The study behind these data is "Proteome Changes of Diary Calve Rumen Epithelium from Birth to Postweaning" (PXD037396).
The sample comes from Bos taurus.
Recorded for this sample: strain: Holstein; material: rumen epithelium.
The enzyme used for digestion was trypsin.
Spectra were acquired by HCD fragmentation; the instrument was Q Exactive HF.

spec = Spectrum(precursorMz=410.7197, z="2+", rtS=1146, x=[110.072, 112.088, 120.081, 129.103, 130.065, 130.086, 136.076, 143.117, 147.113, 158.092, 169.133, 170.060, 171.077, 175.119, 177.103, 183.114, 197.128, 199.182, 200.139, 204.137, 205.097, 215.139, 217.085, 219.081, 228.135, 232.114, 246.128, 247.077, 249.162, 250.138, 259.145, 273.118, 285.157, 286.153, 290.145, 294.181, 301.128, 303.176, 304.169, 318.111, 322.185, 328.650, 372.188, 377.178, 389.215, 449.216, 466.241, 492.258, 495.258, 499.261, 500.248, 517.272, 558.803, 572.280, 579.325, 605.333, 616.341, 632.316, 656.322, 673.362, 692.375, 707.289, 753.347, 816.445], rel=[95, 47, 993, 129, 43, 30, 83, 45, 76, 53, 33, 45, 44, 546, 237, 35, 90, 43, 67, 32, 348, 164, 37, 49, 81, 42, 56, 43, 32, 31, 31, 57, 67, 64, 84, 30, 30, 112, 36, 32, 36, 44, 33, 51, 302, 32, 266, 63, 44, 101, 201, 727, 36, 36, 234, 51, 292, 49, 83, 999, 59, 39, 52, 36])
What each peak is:
175.119: y1
290.145: y2
389.215: y3
517.272: y4
259.145: y4^2
616.341: y5
673.362: y6
205.097: b2
304.169: b3
158.092: y1-17
273.118: y2-17
372.188: y3-17
499.261: y4-18
500.248: y4-17
250.138: y4-18^2
286.153: b3-18
177.103: a2
200.139: VQ-28 internal
228.135: VQ internal
285.157: GVQ internal
112.088: R-17 immonium
120.081: F immonium
Suggested sequence: FGVQVDR
Confidence in the match: confident
Modifications: none; Molecular formula: C36H57N11O11; Precursor mass error: +1.2 ppm; Intensity explained: 67%; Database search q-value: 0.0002; Precursor neutral mass: 819.425 Da